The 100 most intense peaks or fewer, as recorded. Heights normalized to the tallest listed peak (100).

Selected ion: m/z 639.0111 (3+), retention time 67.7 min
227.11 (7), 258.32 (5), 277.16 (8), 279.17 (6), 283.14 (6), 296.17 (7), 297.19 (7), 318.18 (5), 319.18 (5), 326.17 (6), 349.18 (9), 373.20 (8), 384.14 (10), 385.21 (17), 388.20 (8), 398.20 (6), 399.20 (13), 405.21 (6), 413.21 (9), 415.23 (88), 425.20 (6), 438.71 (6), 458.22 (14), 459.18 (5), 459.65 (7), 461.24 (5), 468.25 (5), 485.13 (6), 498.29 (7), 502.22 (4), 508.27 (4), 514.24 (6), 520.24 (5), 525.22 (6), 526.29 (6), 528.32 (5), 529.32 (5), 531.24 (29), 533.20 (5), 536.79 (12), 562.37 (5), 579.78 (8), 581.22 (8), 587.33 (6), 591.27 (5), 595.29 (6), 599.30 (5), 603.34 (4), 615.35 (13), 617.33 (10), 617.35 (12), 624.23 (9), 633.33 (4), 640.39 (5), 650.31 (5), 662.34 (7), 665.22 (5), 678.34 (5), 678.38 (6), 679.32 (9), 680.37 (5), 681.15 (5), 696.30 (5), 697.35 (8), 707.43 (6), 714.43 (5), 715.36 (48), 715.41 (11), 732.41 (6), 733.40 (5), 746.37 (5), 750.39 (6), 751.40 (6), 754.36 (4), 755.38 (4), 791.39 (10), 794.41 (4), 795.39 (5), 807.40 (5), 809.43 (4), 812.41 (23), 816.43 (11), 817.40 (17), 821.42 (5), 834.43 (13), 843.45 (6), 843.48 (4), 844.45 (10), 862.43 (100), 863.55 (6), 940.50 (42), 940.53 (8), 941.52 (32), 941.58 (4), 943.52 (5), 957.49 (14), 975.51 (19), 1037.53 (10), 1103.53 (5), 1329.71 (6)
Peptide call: ALSADKEFIPEVSLPGNK
Estimated probability: 0.99
Modified residues: none; Theoretical neutral mass: 1914.0098 Da; Mass error: +0.8 ppm; Intensity explained: 44%; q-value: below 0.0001; Protein match: Prothrombin (f2, A0A8C9Y2Z2); Precursor neutral mass: 1914.011 Da
Identified fragments: 318.18 -> y3; 415.23 -> y4; 528.32 -> y5; 615.35 -> y6; 714.43 -> y7; 843.45 -> y8; 940.50 -> y9; 1329.71 -> y12; 458.22 -> b5; 715.36 -> b7; 862.43 -> b8; 975.51 -> b9; 536.79 -> b10++; 398.20 -> y4-NH3; 697.35 -> b7-H2O; 349.18 -> b7-H2O++; 957.49 -> b9-H2O; 834.43 -> a8; 633.33 -> precursor-NH3+++; 326.17 -> internal-PEV; 405.21 -> internal-KEF; 413.21 -> internal-PEVS; 520.24 -> internal-DKEF; 526.29 -> internal-PEVSL

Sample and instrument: Digestion of the proteins employed trypsin. Instrument: timsTOF Pro.